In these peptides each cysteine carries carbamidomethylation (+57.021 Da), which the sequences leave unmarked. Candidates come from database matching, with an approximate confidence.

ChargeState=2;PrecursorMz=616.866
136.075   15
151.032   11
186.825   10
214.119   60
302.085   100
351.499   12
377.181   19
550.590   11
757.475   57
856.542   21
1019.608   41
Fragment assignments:
y7: 757.48
y8: 856.54
y9: 1019.61
b2: 214.12
b3: 377.18
immonium Y: 136.08
First choice: VNYVLDLVGLK
Probability: 90%
Formula: C58H97N13O16
Calculated monoisotopic mass: 1231.7176 Da
Share of listed intensity explained: 60%
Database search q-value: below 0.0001

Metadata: Digestion protease: trypsin. The instrument was Q Exactive HF, and the fragmentation method was HCD.